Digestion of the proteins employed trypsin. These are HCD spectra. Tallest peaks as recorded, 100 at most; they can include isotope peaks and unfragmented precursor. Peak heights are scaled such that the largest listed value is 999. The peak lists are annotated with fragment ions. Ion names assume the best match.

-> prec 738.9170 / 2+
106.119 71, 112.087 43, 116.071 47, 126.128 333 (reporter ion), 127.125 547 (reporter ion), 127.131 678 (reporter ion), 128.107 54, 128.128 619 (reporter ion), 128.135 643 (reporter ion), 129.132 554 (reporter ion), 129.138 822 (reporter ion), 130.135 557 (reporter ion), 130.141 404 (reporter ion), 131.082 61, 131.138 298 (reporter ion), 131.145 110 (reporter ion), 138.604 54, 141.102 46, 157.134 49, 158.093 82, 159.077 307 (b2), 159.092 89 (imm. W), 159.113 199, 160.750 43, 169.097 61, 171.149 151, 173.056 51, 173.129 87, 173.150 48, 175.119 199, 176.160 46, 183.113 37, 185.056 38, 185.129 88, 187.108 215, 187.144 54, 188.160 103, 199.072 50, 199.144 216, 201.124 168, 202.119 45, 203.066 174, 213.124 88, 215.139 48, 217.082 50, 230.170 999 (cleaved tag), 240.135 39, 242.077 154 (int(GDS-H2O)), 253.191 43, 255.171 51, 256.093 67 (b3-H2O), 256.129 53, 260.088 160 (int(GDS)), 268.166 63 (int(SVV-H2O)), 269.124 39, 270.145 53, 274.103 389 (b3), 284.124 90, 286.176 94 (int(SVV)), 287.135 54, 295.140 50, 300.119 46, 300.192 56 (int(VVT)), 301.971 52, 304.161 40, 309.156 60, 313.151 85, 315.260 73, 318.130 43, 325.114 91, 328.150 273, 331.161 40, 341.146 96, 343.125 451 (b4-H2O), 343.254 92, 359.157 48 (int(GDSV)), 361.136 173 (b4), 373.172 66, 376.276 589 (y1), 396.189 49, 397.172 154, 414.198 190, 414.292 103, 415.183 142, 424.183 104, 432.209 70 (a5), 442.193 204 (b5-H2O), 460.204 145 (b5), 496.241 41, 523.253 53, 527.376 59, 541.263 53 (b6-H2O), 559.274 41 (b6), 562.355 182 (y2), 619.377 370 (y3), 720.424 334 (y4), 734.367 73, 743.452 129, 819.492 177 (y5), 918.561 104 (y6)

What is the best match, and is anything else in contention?
1. TGDSVVVVTGWK(+229.16) [confident, 99%]

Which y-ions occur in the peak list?
y1, y2, y3, y4, y5 and y6.

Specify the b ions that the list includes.
b2, b3, b4, b5 and b6.